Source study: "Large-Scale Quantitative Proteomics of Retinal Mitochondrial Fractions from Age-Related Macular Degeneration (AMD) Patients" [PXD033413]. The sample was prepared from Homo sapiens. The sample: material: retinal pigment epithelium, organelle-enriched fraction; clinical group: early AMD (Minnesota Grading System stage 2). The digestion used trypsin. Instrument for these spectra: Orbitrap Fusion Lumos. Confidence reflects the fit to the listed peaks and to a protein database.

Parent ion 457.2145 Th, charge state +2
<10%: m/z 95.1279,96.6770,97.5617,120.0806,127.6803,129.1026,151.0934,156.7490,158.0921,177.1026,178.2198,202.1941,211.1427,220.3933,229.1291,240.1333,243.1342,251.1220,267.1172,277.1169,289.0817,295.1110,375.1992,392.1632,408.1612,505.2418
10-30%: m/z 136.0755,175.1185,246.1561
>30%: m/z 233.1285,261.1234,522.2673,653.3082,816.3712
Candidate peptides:
  PYMFEAR - 99%
Elemental formula: C42H60N10O11S | Monoisotopic mass: 912.4164 Da | Precursor error: -2.1 ppm | Share of listed intensity explained: 90% | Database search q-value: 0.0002 | Protein match: Staphylococcal nuclease domain-containing protein 1 (SND1, Q7KZF4) | Location: 397-403 | Organism: Homo sapiens | Specificity: one end was not made by the enzyme
Explained peaks: 120.0806 = immonium F; 136.0755 = immonium Y; 158.0921 = y1-NH3; 175.1185 = y1; 229.1291 = y2-NH3; 233.1285 = a2; 246.1561 = y2; 261.1234 = b2; 267.1172 = int YM-CO; 277.1169 = int FE; 295.1110 = int YM; 375.1992 = y3; 392.1632 = b3; 408.1612 = int MFE; 505.2418 = y4-NH3; 522.2673 = y4; 653.3082 = y5; 816.3712 = y6